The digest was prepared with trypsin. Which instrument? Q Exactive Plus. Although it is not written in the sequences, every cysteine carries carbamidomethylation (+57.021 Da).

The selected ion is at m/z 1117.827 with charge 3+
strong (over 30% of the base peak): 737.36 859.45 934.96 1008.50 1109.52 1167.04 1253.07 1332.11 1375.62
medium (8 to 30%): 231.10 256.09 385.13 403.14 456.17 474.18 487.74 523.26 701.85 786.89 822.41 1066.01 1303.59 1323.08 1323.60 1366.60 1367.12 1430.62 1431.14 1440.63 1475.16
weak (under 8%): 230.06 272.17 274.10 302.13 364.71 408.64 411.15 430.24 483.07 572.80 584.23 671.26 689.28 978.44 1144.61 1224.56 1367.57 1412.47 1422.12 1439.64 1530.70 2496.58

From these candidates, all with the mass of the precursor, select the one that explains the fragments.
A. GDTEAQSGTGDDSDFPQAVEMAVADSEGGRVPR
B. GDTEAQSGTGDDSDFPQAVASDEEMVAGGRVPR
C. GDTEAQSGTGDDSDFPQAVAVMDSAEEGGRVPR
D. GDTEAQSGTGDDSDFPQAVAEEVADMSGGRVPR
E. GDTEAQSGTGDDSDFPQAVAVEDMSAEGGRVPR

D; GDTEAQSGTGDDSDFPQAVAEEVADMSGGRVPR. Counting the matched b and y ions gives 20 for A, 21 for B, 21 for C, 27 for D and 21 for E.

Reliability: 0.99
Assignments:
231.10 int. TE
256.09 b3-H2O
272.17 y2
274.10 b3
302.13 int. TEA
364.71 y7++
385.13 b4-H2O
403.14 b4
430.24 y8++
456.17 b5-H2O
474.18 b5
487.74 y9++
523.26 y10++
572.80 y11++
584.23 b6-H2O
671.26 b7-H2O
689.28 b7
701.85 y13++
737.36 y14++
786.89 y15++
822.41 y16++
859.45 y8
934.96 y18++
1008.50 y19++
1066.01 y20++
1109.52 y21++
1167.04 y22++
1224.56 y23++
1253.07 y24++
1303.59 y25++
1323.08 y26-H2O++
1323.60 y26-NH3++
1332.11 y26++
1366.60 y27-H2O++
1367.12 y27-NH3++
1375.62 y27++
1430.62 y28-H2O++
1431.14 y28-NH3++
1439.64 y28++
1475.16 y29++
1530.70 y30-H2O++